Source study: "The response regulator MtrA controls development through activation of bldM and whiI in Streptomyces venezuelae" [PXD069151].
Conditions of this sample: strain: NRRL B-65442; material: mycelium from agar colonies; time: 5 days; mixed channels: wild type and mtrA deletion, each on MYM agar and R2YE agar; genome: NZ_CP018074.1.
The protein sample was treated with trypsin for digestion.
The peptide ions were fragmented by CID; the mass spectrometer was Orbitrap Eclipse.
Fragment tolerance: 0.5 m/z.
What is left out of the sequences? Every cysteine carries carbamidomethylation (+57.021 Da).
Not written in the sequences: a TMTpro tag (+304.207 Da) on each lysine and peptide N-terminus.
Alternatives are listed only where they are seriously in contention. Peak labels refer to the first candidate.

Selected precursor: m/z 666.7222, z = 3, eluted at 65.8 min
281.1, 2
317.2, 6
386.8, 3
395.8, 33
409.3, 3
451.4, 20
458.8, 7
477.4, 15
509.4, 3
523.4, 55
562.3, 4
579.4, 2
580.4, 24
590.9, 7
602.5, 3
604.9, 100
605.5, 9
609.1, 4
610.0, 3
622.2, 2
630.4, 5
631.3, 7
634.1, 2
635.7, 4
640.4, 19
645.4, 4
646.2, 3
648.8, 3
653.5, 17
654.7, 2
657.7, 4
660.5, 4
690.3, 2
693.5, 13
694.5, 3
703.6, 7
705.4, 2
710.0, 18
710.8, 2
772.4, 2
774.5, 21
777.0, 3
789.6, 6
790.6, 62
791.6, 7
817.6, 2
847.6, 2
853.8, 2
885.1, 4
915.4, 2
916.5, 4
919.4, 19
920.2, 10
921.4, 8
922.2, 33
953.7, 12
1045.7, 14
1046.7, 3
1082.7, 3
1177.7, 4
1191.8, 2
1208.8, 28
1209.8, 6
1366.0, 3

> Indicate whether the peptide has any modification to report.
No, nothing to report.

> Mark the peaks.
451.4 → y(1) +K
580.4 → y(2) +E
693.5 → y(3) +L
790.6 → y(4) +P
395.8 → y(4)(2+)
953.7 → y(5) +Y
477.4 → y(5)(2+)
1082.7 → y(6) +E
1366.0 → y(9) +LAV
317.2 → b(3)(2+) +RGD
817.6 → b(5) +LA
409.3 → b(5)(2+)
916.5 → b(6) +V
458.8 → b(6)(2+)
1045.7 → b(7) +E
523.4 → b(7)(2+)
1208.8 → b(8) +Y
604.9 → b(8)(2+)
653.5 → b(9)(2+) +P
710.0 → b(10)(2+) +L
774.5 → b(11)(2+) +E
789.6 → a(5)
694.5 → y(3) iso1
791.6 → y(4) iso1
1046.7 → b(7) iso1
1209.8 → b(8) iso1

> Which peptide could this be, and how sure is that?
1) RGDLAVEYPLEK | secure

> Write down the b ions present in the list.
b3, b5, b6, b7, b8, b9, b10 and b11.

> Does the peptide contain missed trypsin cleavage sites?
1 altogether: after R1.

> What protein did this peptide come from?
Pyruvate kinase (pyk, A0A5P2CLX7), residues 241 to 252.

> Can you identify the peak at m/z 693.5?
The signal at m/z 693.5 corresponds to y(3), namely the last 3 residues (LEK), charge 1+.